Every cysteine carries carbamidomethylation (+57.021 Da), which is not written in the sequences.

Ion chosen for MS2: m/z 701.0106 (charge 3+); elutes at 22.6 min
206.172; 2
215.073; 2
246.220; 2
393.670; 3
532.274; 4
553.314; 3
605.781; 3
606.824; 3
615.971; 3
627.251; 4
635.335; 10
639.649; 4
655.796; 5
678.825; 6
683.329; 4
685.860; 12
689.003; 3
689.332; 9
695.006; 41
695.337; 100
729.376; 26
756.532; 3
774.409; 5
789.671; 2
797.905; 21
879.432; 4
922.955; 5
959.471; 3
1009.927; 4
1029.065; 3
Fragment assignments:
m/z 774.41: y8
m/z 606.82: y13++
m/z 635.34: y14++
m/z 685.86: y15++
m/z 729.38: y16++
m/z 797.91: y17++
m/z 879.43: y18++
m/z 922.96: y19++
m/z 627.25: b6-NH3
m/z 655.80: b14-NH3++
m/z 695.01: p-H2O+++
m/z 695.34: p-NH3+++
Candidate peptides:
1) QGASYHSTGPAGGRPASGLSSR	good
Calculated monoisotopic mass: 2100.0097 Da; Bonds covered: 8 of 21; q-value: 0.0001; Measured neutral mass: 2100.010 Da

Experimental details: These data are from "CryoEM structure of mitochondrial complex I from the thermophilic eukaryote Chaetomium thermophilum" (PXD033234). Taxonomy: Thermochaetoides thermophila. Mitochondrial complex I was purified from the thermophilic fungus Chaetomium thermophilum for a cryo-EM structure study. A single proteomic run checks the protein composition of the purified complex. Conditions of this sample: material: purified mitochondrial complex I. Digestion protease: trypsin. MS2 spectra: HCD, acquired on Orbitrap Fusion Lumos.